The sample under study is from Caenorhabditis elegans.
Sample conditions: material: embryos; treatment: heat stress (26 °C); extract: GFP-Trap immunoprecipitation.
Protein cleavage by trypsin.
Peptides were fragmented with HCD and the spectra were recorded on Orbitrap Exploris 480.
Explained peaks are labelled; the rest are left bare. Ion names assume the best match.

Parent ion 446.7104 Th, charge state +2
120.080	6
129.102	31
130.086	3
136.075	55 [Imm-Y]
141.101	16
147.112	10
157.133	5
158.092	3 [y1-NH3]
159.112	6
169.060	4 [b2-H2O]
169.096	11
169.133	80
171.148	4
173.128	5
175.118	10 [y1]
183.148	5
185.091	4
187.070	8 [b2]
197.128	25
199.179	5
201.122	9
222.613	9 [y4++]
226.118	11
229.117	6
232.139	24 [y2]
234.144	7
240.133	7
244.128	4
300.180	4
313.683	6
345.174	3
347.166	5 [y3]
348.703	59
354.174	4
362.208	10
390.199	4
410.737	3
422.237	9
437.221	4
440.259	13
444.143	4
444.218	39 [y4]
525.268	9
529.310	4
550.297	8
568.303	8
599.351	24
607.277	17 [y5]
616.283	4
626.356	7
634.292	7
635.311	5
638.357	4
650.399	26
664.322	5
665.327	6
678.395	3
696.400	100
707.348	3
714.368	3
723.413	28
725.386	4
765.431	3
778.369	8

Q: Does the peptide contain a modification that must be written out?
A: Modifications to report: none.

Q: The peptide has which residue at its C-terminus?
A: Arginine, i.e. R.

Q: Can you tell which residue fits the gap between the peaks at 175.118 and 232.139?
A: The match is glycine (G): gap 57.021, residue mass 57.021.

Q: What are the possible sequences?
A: EGVYPDGR - 0.99

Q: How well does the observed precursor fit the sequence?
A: Calc. m/z 446.7116, error -2.7 ppm.